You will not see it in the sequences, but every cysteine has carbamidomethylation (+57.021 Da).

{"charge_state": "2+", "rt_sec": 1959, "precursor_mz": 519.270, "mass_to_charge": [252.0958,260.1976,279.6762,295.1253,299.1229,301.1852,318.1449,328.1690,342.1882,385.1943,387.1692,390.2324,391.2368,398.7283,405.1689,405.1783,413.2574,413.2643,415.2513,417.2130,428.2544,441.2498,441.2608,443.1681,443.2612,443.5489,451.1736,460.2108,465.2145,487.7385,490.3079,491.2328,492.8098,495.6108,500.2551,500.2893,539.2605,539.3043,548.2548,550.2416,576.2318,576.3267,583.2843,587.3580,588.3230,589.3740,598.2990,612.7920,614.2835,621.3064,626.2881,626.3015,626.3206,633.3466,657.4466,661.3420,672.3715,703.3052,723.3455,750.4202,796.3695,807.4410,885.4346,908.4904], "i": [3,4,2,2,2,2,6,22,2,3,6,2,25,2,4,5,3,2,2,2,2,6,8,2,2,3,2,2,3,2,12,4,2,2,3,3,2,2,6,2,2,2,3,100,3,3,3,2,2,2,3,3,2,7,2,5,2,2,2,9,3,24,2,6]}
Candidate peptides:
* ETGYPVMIK (secure)
Calculated mass: 1036.5263 Da | Share of listed intensity explained: 61% | Bond coverage: 7 of 8 | Protein: Biotin carboxylase (accC, A0A3M7L812) | Protein positions: 150-158 | Species: Chryseobacterium nematophagum
Annotated peaks:
mz,ion
260.20,y2
318.14,int GYP
328.17,int PVM
391.24,y3
417.21,int GYPV
441.25,int PVMI
490.31,y4
491.23,int YPVM
587.36,y5
750.42,y6
807.44,y7
908.49,y8

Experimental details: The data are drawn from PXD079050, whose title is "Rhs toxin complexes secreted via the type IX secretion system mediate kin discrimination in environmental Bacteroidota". In terms of species, the sample is from Chryseobacterium nematophagum. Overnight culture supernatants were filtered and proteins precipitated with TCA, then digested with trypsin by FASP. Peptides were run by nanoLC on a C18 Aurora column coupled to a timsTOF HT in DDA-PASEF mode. Recorded for this sample: material: culture supernatant (secreted proteins); time: overnight culture; extract: TCA precipitation. Proteolysis was carried out with trypsin. Instrument = timsTOF HT.